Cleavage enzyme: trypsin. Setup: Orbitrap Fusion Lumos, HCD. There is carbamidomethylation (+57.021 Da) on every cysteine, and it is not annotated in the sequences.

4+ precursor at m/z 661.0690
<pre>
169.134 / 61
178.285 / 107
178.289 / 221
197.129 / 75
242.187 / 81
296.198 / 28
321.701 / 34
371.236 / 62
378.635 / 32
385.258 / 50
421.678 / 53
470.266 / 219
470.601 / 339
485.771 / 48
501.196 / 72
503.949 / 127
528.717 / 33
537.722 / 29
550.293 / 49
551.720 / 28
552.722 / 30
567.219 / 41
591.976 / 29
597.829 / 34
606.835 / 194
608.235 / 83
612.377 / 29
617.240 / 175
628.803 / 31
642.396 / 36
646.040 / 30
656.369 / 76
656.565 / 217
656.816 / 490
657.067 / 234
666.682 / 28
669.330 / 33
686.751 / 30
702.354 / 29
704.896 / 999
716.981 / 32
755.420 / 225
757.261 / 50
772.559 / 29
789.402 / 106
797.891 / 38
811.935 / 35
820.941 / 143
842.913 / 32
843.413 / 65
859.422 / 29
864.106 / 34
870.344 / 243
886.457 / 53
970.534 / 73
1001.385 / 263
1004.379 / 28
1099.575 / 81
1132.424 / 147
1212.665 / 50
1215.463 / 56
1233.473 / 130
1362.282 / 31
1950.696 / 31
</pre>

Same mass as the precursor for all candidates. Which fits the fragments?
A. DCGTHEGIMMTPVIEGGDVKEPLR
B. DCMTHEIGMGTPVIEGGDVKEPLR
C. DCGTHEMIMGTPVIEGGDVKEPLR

Chosen: A (DCGTHEGIMMTPVIEGGDVKEPLR). Compare the matched b and y ions: 25 for A, 19 for B and 19 for C.

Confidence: 0.99
Matched peaks: y_3 385.258, y_5 642.396, y_5²⁺ 321.701, y_6²⁺ 371.236, y_9 970.534, y_9²⁺ 485.771, y_10 1099.575, y_10²⁺ 550.293, y_11 1212.665, y_11²⁺ 606.835, y_12²⁺ 656.369, y_13²⁺ 704.896, y_13³⁺ 470.266, y_14²⁺ 755.420, y_14³⁺ 503.949, y_15²⁺ 820.941, y_16²⁺ 886.457, y_22³⁺ 789.402, b_7 757.261, b_8 870.344, b_9 1001.385, b_9²⁺ 501.196, b_10 1132.424, b_11 1233.473, b_11²⁺ 617.240, y_11-H2O²⁺ 597.829, y_15-H2O²⁺ 811.935, b_11-H2O 1215.463, b_11-H2O²⁺ 608.235, precursor-H2O⁴⁺ 656.565, precursor-NH3⁴⁺ 656.816, internal-PV-CO 169.134, internal-PV 197.129, y_13³⁺ 13C 470.601, precursor-NH3⁴⁺ 13C 657.067